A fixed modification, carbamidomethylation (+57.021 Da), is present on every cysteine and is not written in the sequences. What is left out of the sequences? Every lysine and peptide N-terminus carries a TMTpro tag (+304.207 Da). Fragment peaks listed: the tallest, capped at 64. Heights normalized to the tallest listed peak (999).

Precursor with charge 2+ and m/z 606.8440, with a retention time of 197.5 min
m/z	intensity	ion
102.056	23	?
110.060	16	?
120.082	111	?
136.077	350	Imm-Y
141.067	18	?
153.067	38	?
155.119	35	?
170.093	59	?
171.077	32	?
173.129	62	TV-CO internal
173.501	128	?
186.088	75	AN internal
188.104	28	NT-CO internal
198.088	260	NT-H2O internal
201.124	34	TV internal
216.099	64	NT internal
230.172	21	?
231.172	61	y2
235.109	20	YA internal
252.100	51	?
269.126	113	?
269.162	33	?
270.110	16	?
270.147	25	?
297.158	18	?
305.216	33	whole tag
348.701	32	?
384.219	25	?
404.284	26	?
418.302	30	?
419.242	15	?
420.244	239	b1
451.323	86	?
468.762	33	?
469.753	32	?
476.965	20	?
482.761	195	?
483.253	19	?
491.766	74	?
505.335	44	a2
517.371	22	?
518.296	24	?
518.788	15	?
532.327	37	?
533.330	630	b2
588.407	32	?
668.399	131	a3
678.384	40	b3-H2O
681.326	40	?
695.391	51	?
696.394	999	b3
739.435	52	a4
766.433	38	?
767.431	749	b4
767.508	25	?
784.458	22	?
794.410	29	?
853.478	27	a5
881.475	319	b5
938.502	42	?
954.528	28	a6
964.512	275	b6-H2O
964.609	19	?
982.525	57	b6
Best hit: DLYANTVL
How sure: 99%
Lower-ranked matches: -
Elemental formula: C49[13C]7H90N10[15N]2O17
Bond coverage: 6 of 7
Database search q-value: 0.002
Precursor neutral mass: 1211.673 Da

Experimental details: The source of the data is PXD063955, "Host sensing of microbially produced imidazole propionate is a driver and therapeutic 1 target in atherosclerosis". The specimen is from Mus musculus. Cells lysed in 2% SDS/TCEP buffer with protease and phosphatase inhibitors, boiled, clarified; protein digested and analysed by LC-MS/MS on an Orbitrap Fusion, likely isobaric-labelled multiplexes with peptide fractions. Proteolysis was carried out with trypsin. Precursors were fragmented using HCD; instrument: Orbitrap Fusion.